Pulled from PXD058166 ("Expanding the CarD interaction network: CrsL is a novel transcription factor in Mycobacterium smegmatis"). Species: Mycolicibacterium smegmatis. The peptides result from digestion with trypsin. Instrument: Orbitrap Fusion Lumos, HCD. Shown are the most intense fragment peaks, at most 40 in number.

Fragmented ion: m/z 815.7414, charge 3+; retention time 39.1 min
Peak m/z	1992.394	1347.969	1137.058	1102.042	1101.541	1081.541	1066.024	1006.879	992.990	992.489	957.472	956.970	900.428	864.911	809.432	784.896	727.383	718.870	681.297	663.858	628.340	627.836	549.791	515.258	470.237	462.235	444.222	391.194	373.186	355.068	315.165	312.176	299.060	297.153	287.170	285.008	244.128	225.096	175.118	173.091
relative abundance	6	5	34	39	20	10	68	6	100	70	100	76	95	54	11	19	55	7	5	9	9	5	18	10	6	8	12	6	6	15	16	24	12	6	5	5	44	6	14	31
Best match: TAAAFALAC[+57.0215]DQAGVPLQRYEHR
Probability correct: 0.99
Alternative assignments: none close
Molecular formula: C106H165N33O32S
Calculated monoisotopic mass: 2444.2019 Da
Error: +0.2 ppm
Share of listed intensity explained: 91%
Bonds covered: 13 of 21
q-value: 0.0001
Species: Mycolicibacterium smegmatis
Order taken from the database: T1-A2, Q11-A12, G13-V14, P15-E20
Fragment annotation:
173.09: b2
175.12: y1
244.13: b3
287.17: a4
297.15: b4-18
312.18: y2
315.17: b4
444.22: b5-18
462.24: b5
515.26: b6-18
549.79: y8^2
627.84: y10^2
628.34: b7-18
718.87: y12-17^2
727.38: y12^2
784.90: y13^2
864.91: y14^2
900.43: y15^2
956.97: y16^2
957.47: y16^2 iso1
992.49: y17^2
992.99: y17^2 iso1
1066.02: y18^2
1081.54: y8-17
1101.54: y19^2
1102.04: y19^2 iso1
1137.06: y20^2